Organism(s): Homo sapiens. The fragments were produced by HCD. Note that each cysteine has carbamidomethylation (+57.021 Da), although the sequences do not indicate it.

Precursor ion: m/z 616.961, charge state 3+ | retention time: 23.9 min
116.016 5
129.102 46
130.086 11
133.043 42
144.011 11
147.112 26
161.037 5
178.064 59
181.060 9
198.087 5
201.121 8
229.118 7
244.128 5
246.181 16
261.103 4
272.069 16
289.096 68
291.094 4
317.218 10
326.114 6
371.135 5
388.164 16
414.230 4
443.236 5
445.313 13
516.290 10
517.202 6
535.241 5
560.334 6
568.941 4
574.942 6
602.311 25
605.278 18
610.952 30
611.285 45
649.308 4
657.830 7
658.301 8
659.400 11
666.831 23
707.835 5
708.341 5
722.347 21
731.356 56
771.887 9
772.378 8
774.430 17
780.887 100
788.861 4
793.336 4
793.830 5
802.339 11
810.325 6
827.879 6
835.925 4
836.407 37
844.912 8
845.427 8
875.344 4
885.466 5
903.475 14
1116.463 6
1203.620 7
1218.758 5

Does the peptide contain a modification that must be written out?
No, none to report.

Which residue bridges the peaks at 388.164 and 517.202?
A difference of 129.038 is observed; it matches glutamate (E), residue mass 129.043.

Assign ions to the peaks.
147.11	y1
246.18	y2
317.22	y3
445.31	y4
560.33	y5
659.40	y6
774.43	y7
903.48	y8
516.29	y9++
1203.62	y11
602.31	y11++
666.83	y12++
731.36	y13++
780.89	y14++
844.91	y15++
289.10	b2
388.16	b3
517.20	b4
802.34	b14++
129.10	y1-H2O
130.09	y1-NH3
885.47	y8-H2O
443.24	y8-H2O++
657.83	y12-H2O++
722.35	y13-H2O++
771.89	y14-H2O++
772.38	y14-NH3++
835.93	y15-H2O++
836.41	y15-NH3++
272.07	b2-NH3
371.14	b3-NH3
793.34	b14-H2O++
793.83	b14-NH3++
133.04	a1
261.10	a2
610.95	p-H2O+++
611.29	p-NH3+++
201.12	internal VE-CO
229.12	internal VE
244.13	internal DK
414.23	internal VDKA

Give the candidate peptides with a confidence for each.
CQVEEGDKEDVDKAVK
Assignment confidence: 0.99

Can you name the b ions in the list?
b2, b3, b4 and b14.

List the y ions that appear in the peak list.
y1, y2, y3, y4, y5, y6, y7, y8, y9, y11, y12, y13, y14 and y15.

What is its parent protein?
Aldehyde dehydrogenase 1A1 (ALDH1A1, P00352), residues 50 to 65.